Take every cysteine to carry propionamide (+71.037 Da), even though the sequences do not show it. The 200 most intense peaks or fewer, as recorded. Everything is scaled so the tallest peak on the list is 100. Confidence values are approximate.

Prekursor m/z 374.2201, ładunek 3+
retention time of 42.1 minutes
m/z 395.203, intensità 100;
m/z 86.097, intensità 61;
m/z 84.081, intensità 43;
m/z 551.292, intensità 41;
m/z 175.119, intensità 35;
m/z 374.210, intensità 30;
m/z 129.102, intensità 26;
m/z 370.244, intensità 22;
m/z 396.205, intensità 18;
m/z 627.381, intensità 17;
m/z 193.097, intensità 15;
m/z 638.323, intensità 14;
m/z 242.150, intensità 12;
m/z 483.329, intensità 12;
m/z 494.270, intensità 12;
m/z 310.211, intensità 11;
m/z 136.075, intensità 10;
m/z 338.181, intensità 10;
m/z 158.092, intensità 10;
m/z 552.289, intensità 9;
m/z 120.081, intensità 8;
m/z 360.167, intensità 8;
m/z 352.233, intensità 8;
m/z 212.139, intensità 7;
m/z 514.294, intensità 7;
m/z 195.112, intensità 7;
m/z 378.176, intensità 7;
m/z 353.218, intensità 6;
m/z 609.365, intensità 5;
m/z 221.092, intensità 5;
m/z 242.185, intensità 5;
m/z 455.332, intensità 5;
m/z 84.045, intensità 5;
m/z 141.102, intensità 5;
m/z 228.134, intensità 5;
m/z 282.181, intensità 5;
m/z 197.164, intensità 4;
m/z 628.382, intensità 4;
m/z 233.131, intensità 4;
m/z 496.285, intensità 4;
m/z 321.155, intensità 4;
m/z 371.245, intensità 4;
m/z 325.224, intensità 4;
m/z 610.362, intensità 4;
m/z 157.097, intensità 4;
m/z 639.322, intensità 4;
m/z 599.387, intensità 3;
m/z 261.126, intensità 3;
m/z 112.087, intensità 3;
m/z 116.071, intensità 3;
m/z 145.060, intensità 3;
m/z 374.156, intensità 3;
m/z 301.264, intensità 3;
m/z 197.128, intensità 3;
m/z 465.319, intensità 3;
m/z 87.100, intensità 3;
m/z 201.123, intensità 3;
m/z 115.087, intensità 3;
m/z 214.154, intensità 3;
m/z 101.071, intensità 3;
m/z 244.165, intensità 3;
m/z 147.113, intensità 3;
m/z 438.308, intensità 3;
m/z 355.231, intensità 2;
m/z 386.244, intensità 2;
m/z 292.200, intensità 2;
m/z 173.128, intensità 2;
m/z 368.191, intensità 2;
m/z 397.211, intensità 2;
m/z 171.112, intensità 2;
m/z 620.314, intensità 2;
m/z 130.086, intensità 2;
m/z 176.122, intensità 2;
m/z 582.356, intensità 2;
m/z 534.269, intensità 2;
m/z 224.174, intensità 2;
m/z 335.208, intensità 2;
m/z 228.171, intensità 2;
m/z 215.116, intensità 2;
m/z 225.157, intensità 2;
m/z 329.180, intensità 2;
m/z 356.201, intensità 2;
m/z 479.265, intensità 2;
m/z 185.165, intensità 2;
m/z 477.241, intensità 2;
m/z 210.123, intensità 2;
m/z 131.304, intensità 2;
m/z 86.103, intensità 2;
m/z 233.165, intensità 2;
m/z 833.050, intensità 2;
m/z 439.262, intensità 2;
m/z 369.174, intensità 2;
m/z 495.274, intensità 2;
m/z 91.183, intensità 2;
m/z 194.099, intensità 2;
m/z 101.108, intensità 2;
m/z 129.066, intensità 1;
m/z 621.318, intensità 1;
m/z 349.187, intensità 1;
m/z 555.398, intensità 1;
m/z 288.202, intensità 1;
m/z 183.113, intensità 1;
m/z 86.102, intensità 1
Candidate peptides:
1. KLQISGVGYR: 99%
PTMs: none
Elemental formula: C50H85N15O14
Monoisotopic mass: 1119.6400 Da
Share of listed intensity explained: 75%
Fragment assignments: 84.045 imm(Q-NH3), 84.081 imm(K-NH3), 86.097 imm(L/I), 87.100 imm(L/I) iso1, 101.071 imm(Q), 101.108 a1, 112.087 imm(R-NH3), 129.102 GV-CO internal, 136.075 imm(Y), 145.060 SG internal, 157.097 GV internal, 158.092 y1-NH3, 173.128 IS-CO internal, 175.119 y1, 176.122 y1 iso1, 183.113 IS-H2O internal, 193.097 GY-CO internal, 194.099 GY-CO internal iso1, 201.123 IS internal, 214.154 LQ-CO internal, 221.092 GY internal, 224.174 b2-H2O, 225.157 b2-NH3, 233.165 b4-H2O^2+, 242.150 LQ internal, 242.185 b2, 321.155 y2-NH3, 329.180 QIS internal, 338.181 y2, 352.233 b3-H2O, 353.218 b3-NH3, 355.231 LQI internal, 370.244 b3, 371.245 b3 iso1, 378.176 y3-NH3, 395.203 y3, 396.205 y3 iso1, 397.211 y3 iso2, 455.332 a4, 465.319 b4-H2O, 477.241 y4-NH3, 483.329 b4, 494.270 y4, 495.274 y4 iso1, 534.269 y5-NH3, 551.292 y5, 599.387 a6, 609.365 b6-H2O, 620.314 y6-H2O, 621.318 y6-H2O iso1, 627.381 b6, 628.382 b6 iso1, 638.323 y6, 639.322 y6 iso1

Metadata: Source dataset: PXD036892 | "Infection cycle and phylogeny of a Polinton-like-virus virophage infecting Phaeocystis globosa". The study isolates and characterises a virophage (PgVV-14T) that co-infects the alga Phaeocystis globosa together with the giant virus PgV-14T. Proteomics was done on purified viral particles, a virophage-only lysate, and infected versus control cells at early, middle and late infection (4, 6 and 8 h). The digest was prepared with trypsin. The spectra were recorded with HCD fragmentation.